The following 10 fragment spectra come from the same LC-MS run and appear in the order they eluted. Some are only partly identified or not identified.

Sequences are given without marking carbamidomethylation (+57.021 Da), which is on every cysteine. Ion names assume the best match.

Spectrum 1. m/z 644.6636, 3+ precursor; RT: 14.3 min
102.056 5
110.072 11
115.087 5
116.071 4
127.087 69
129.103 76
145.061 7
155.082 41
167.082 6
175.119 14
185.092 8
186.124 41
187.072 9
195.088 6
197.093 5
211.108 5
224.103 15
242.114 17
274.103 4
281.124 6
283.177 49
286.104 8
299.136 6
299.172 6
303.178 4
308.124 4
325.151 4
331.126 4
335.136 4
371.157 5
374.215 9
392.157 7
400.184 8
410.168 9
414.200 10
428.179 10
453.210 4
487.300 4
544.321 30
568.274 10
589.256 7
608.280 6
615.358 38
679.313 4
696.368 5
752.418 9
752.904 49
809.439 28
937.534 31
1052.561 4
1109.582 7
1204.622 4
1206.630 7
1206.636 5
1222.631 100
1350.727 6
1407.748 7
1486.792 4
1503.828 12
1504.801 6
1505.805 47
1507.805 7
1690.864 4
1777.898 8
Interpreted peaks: 102.056 = imm E; 110.072 = imm H; 127.087 = a2; 145.061 = internal SG; 155.082 = b2; 167.082 = internal PS-18; 175.119 = y1; 185.092 = internal PS; 186.124 = internal GK; 187.072 = internal GE; 195.088 = internal GH; 224.103 = b3-18; 242.114 = b3; 274.103 = internal SGE; 281.124 = b4-18; 283.177 = internal PGK; 286.104 = internal P[Oxidation]GD; 299.136 = b4; 299.172 = internal GKP[Oxidation]; 303.178 = y3; 371.157 = internal PSGE; 374.215 = y4; 400.184 = a5; 410.168 = b5-18; 414.200 = internal KP[Oxidation]GD; 428.179 = b5; 487.300 = y5; 544.321 = y6; 568.274 = internal PGKP[Oxidation]GD; 608.280 = internal P[Oxidation]GDKGH; 615.358 = y7; 752.418 = y8; 752.904 = y16^2+; 809.439 = y9; 937.534 = y10; 1052.561 = y11; 1109.582 = y12; 1204.622 = y13-18; 1222.631 = y13; 1350.727 = y14; 1407.748 = y15; 1486.792 = y16-18; 1504.801 = y16; 1690.864 = y18; 1777.898 = y19
Peptide matches:
- GPSGEPGKP[Oxidation]GDKGHAGLAGAR	moderate

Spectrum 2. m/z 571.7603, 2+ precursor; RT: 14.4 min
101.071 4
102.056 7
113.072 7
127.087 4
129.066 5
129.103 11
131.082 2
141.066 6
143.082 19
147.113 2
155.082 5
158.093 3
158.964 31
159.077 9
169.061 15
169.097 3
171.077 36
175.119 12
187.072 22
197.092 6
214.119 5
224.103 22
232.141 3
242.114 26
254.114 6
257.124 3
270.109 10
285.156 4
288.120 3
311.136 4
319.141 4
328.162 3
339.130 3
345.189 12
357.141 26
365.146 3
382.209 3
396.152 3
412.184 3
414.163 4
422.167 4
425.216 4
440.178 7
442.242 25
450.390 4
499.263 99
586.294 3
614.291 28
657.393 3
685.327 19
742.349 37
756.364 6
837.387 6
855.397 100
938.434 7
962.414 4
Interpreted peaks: 101.071 = internal GA-28; 102.056 = a1; 127.087 = internal GP-28; 129.066 = internal GA; 143.082 = internal P[Oxidation]G-28; 155.082 = internal GP; 158.093 = y1-17; 159.077 = a2; 169.061 = b2-18; 171.077 = internal P[Oxidation]G; 175.119 = y1; 187.072 = b2; 232.141 = y2; 242.114 = internal P[Oxidation]GA; 270.109 = b3-18; 288.120 = b3; 328.162 = y3-17; 345.189 = y3; 357.141 = internal P[Oxidation]GAD; 414.163 = internal P[Oxidation]GADG; 425.216 = y4-17; 440.178 = b5-18; 442.242 = y4; 499.263 = y5; 614.291 = y6; 685.327 = y7; 742.349 = y8; 837.387 = y9-18; 855.397 = y9; 938.434 = y10-18
Peptide matches:
- EGTP[Oxidation]GADGPP[Oxidation]GR	moderate

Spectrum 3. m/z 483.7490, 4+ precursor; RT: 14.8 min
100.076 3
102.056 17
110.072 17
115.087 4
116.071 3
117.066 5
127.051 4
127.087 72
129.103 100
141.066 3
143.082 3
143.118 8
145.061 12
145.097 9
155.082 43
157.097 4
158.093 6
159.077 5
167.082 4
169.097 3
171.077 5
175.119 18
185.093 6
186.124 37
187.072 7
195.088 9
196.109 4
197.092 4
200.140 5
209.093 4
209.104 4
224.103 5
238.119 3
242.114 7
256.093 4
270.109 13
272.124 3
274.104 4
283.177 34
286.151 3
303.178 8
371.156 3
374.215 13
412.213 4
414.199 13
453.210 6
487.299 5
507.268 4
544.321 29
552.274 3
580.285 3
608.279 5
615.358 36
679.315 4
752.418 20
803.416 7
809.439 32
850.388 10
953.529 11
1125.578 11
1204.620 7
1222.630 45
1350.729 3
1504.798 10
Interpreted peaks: none made
Peptide matches: unassigned

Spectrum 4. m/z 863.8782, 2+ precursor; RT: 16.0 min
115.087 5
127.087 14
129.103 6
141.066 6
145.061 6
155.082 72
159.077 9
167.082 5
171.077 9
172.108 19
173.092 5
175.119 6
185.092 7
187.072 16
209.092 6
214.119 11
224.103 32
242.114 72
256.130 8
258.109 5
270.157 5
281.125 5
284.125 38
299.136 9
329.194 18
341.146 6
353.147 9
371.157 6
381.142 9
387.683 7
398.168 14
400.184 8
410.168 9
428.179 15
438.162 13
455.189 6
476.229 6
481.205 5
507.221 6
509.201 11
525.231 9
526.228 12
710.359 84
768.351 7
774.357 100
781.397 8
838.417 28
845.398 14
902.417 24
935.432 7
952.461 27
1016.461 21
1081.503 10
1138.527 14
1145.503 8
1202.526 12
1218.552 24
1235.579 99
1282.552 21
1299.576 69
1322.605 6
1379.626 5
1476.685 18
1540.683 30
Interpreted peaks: 159.077 = a2; 175.119 = y1; 187.072 = b2; 224.103 = internal PGS-18; 242.114 = internal PGS; 256.130 = a3; 284.125 = b3; 299.136 = internal P[Oxidation]GQ; 329.194 = y3; 341.146 = b4; 371.157 = internal EPGS; 398.168 = internal PGEN; 400.184 = a5; 410.168 = b5-18; 428.179 = b5; 455.189 = internal PGENG; 476.229 = y4; 507.221 = b6-18; 525.231 = b6; 526.228 = internal PGENGA; 710.359 = y7-64; 774.357 = y7; 781.397 = y8-64; 838.417 = y9-64; 845.398 = y8; 902.417 = y9; 952.461 = y10-64; 1016.461 = y10; 1081.503 = y11-64; 1138.527 = y12-64; 1145.503 = y11; 1202.526 = y12; 1235.579 = y13-64; 1282.552 = y13-17; 1299.576 = y13; 1322.605 = y14-64; 1379.626 = y15-64; 1476.685 = y16-64; 1540.683 = y16
Peptide matches:
- GEPGSPGENGAP[Oxidation]GQM[Oxidation]GPR	moderate

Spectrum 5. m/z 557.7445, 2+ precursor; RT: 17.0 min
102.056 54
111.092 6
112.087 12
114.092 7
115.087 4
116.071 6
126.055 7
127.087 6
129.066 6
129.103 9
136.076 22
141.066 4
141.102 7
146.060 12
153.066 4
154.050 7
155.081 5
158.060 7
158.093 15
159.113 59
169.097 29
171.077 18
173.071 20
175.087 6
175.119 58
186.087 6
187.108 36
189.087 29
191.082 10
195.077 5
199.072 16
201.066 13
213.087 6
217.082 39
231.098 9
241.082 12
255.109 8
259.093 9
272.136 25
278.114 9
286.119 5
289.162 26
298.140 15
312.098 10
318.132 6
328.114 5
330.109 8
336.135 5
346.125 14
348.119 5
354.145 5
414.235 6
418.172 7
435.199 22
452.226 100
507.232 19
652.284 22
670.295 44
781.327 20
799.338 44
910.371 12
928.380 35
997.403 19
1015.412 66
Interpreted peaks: 102.056 = imm E; 112.087 = imm R-17; 136.076 = imm Y; 158.093 = y1-17; 159.113 = a2; 169.097 = b2-18; 175.119 = y1; 187.108 = b2; 189.087 = internal SE-28; 199.072 = internal SE-18; 217.082 = internal SE; 231.098 = internal EE-28; 241.082 = internal EE-18; 259.093 = internal EE; 272.136 = y2-17; 278.114 = internal YN; 289.162 = y2; 298.140 = b3-18; 328.114 = internal SEE-18; 330.109 = internal EW[Dioxidation]-18; 346.125 = internal SEE; 348.119 = internal EW[Dioxidation]; 435.199 = y3-17; 452.226 = y3; 652.284 = y4-18; 670.295 = y4; 781.327 = y5-18; 799.338 = y5; 910.371 = y6-18; 928.380 = y6; 997.403 = y7-18; 1015.412 = y7
Peptide matches:
- VSEEW[Dioxidation]YNR	strong

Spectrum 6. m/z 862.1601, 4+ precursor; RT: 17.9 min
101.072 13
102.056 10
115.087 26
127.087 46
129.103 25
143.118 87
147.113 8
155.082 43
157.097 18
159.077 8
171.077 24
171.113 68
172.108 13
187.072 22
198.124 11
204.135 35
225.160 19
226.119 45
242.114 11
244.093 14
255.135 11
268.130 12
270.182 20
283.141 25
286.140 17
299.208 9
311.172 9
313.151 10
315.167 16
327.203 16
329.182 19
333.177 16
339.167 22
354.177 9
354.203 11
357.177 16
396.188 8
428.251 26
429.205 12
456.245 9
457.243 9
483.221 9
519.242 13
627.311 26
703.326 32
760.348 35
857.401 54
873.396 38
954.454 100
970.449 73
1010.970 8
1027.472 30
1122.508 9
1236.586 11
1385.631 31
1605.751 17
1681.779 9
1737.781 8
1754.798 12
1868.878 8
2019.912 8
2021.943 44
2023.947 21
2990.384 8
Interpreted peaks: none made
Peptide matches: none found

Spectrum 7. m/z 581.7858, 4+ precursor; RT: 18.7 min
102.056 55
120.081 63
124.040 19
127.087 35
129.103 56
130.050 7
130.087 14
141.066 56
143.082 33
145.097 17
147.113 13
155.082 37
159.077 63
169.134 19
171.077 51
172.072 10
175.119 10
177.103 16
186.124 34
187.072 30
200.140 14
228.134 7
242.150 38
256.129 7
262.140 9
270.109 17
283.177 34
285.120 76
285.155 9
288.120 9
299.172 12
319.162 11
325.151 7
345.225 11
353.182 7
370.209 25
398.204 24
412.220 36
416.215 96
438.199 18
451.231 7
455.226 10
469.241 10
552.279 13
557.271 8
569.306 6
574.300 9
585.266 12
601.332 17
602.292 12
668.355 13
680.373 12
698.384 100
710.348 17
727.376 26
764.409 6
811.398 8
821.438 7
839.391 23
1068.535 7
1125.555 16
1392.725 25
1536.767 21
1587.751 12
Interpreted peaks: 102.056 = imm E; 120.081 = imm F; 129.103 = y1-18; 130.087 = y1-17; 147.113 = y1; 159.077 = a2; 187.072 = b2; 262.140 = y2; 270.109 = internal PGD; 283.177 = internal KGP; 285.120 = internal P[Oxidation]GN; 285.155 = internal GNI; 299.172 = internal GP[Oxidation]K; 319.162 = y3; 370.209 = internal KGPS; 398.204 = y4-18; 412.220 = internal P[Oxidation]GP[Oxidation]K; 416.215 = y4; 455.226 = internal P[Oxidation]GNIG; 469.241 = internal P[Oxidation]GP[Oxidation]KG; 552.279 = internal PGKPGD; 601.332 = y6; 602.292 = internal P[Oxidation]GNIGF; 680.373 = y7-18; 698.384 = y7; 1068.535 = y11; 1125.555 = y12; 1536.767 = y16
Peptide matches:
- GEP[Oxidation]GNIGFP[Oxidation]GP[Oxidation]KGPSGEPGKPGDK	very weak

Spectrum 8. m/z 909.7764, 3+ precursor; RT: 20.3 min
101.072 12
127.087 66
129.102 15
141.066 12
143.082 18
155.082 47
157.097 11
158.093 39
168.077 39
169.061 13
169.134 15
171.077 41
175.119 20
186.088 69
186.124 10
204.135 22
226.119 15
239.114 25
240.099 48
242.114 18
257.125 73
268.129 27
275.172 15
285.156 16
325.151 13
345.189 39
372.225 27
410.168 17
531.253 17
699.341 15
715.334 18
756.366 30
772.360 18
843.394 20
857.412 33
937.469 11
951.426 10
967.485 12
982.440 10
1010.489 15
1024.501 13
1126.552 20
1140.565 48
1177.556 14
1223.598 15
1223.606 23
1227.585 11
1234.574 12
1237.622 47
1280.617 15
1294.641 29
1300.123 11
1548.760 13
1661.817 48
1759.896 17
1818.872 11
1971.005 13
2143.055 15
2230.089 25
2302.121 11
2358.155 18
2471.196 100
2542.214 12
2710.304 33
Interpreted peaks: 101.072 = a1; 127.087 = internal GP-28; 129.102 = internal VG-28; 143.082 = internal P[Oxidation]G-28; 155.082 = internal GP; 157.097 = internal VG; 158.093 = a2; 168.077 = b2-18; 169.061 = b2-17; 171.077 = internal P[Oxidation]G; 175.119 = y1; 186.088 = b2; 226.119 = internal GPA; 239.114 = b3-18; 240.099 = b3-17; 242.114 = internal GAP[Oxidation]; 257.125 = b3; 268.129 = internal GPP[Oxidation]; 325.151 = internal GPP[Oxidation]G; 345.189 = y3; 410.168 = b5-17; 531.253 = y5; 699.341 = y7; 756.366 = y8; 857.412 = y9; 1010.489 = y11-17; 1140.565 = y12; 1227.585 = y27-17^2+; 1237.622 = y13; 1294.641 = y14; 1300.123 = y29^2+; 1971.005 = y21; 2143.055 = y23; 2230.089 = y24; 2358.155 = y26; 2471.196 = y27; 2542.214 = y28
Peptide matches:
- QGAP[Oxidation]GASGDRGPP[Oxidation]GPVGPP[Oxidation]GLTGPAGEP[Oxidation]GR	moderate

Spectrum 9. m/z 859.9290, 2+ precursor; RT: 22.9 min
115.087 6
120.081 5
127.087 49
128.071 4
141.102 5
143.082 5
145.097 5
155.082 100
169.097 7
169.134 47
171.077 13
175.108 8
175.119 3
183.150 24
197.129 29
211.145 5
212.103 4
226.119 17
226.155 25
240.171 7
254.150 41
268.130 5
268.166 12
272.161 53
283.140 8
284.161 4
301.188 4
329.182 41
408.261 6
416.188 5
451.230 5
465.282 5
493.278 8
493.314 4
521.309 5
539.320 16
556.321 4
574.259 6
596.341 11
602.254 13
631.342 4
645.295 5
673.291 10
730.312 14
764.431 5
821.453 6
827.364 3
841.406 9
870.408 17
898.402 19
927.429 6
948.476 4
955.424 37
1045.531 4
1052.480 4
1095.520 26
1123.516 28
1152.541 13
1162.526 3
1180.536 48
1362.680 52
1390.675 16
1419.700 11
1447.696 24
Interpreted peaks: 175.108 = y2; 226.119 = internal AGP; 254.150 = y3-18; 268.166 = internal GPI; 272.161 = y3; 283.140 = internal GPAG; 329.182 = y4; 416.188 = b4; 451.230 = internal PAGPAG; 493.278 = internal PAGPIG; 539.320 = y6; 574.259 = a6; 596.341 = y7; 602.254 = b6; 645.295 = a7; 673.291 = b7; 730.312 = b8; 764.431 = y9; 821.453 = y10; 827.364 = b9; 870.408 = a10; 898.402 = b10; 927.429 = a11; 955.424 = b11; 1052.480 = b12; 1095.520 = a13; 1123.516 = b13; 1152.541 = a14; 1162.526 = b14-18; 1180.536 = b14; 1362.680 = a16; 1390.675 = b16; 1419.700 = a17; 1447.696 = b17
Peptide matches:
- SGDRGEAGPAGPAGPIGPVG	very strong

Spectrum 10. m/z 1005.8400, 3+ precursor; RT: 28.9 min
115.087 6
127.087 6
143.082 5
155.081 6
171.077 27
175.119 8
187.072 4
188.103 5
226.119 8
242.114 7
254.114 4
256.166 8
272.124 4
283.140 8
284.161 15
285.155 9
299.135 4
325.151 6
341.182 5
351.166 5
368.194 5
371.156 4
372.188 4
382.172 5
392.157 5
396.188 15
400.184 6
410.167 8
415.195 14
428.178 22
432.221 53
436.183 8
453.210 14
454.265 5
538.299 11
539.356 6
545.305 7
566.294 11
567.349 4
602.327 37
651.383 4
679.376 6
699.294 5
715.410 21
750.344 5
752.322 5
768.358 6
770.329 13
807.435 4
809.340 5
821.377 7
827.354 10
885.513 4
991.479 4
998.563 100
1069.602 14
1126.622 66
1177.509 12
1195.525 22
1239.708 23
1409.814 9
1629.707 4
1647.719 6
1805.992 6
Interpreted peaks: 127.087 = a2; 143.082 = internal P[Oxidation]G-28; 155.081 = b2; 171.077 = internal P[Oxidation]G; 175.119 = y1; 187.072 = internal GE; 226.119 = internal AGP; 242.114 = b3; 254.114 = internal P[Oxidation]GT-18; 272.124 = internal P[Oxidation]GT; 284.161 = internal P[Oxidation]GI; 299.135 = b4; 325.151 = internal GPP[Oxidation]G; 341.182 = internal GLP[Oxidation]G; 371.156 = internal PSGE; 400.184 = a5; 410.167 = b5-18; 415.195 = y4-17; 428.178 = b5; 432.221 = y4; 454.265 = internal P[Oxidation]GILG; 545.305 = y5; 567.349 = internal P[Oxidation]GILGL; 602.327 = y6; 699.294 = b8; 715.410 = y7; 752.322 = b9-18; 770.329 = b9; 809.340 = b10-18; 827.354 = b10; 885.513 = y9; 998.563 = y10; 1069.602 = y11; 1126.622 = y12; 1177.509 = b14-18; 1195.525 = b14; 1239.708 = y13; 1409.814 = y15
Peptide matches:
- GPSGEP[Oxidation]GTAGPP[Oxidation]GTP[Oxidation]GP[Oxidation]QGLLGAP[Oxidation]GILGLP[Oxidation]GSR	moderate

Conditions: Source organism: Equus caballus. Sample conditions: material: superficial digital flexor tendon fascicles; time: foetus (6-9 months gestation). Protein digestion was performed with trypsin. Instrument = Q Exactive.